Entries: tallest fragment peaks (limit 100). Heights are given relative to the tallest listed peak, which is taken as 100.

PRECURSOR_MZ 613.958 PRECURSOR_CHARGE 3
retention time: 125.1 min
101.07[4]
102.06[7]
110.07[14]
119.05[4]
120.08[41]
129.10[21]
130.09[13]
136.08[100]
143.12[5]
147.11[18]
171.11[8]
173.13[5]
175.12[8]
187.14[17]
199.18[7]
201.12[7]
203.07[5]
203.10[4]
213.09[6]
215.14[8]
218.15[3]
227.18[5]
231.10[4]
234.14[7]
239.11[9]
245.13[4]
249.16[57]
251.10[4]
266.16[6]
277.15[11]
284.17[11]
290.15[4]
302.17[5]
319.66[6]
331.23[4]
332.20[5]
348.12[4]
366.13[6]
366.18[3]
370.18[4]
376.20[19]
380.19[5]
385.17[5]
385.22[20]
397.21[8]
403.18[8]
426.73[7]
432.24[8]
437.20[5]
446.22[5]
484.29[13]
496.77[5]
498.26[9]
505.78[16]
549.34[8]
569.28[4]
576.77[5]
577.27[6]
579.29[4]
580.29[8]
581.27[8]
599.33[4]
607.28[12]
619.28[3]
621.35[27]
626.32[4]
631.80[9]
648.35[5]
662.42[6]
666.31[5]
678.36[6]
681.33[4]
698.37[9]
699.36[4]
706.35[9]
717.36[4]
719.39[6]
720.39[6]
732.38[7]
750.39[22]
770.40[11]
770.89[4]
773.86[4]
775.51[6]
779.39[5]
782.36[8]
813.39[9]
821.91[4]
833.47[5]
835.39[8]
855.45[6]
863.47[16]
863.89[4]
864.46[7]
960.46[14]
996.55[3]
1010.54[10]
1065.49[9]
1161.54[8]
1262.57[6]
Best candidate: IYSDVTC[Trioxidation]FLEHVTHK
Certainty: fairly confident
Elemental formula: C81H122N20O27S
Theoretical neutral mass: 1838.8509 Da
Share of listed intensity explained: 59%
Bond coverage: 13 of 14
Protein's organism: Mus musculus
Precursor neutral mass: 1838.852 Da
Annotated peaks: 102.06 [imm(E)], 110.07 [imm(H)], 120.08 [imm(F)], 129.10 [y1-H2O], 130.09 [y1-NH3], 136.08 [imm(Y)], 147.11 [y1], 173.13 [int(VT-CO)], 201.12 [int(VT)], 203.07 [int(SD)], 239.11 [int(TH)], 249.16 [a2], 251.10 [int(YS)], 266.16 [y2-H2O], 277.15 [b2], 284.17 [y2], 302.17 [y5-H2O²⁺], 348.12 [int(YSD-H2O)], 366.13 [int(YSD)], 366.18 [int(EHV)], 380.19 [int(LEH)], 385.22 [y3], 403.18 [int(SDVT)], 432.24 [y7²⁺], 484.29 [y4], 496.77 [y8-H2O²⁺], 505.78 [y8²⁺], 581.27 [y9²⁺], 621.35 [y5], 631.80 [y10²⁺], 681.33 [y11²⁺], 732.38 [y6-H2O], 750.39 [y6], 782.36 [y13²⁺], 863.47 [y7], 863.89 [y14²⁺], 1010.54 [y8], 1161.54 [y9], 1262.57 [y10]

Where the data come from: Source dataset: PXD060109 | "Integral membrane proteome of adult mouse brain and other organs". This one is from Mus musculus. Recorded for this sample: genotype: wild type; material: intestine; extract: integral membrane fraction (carbonate-extracted); time: adult. Peptides were produced with trypsin as the protease.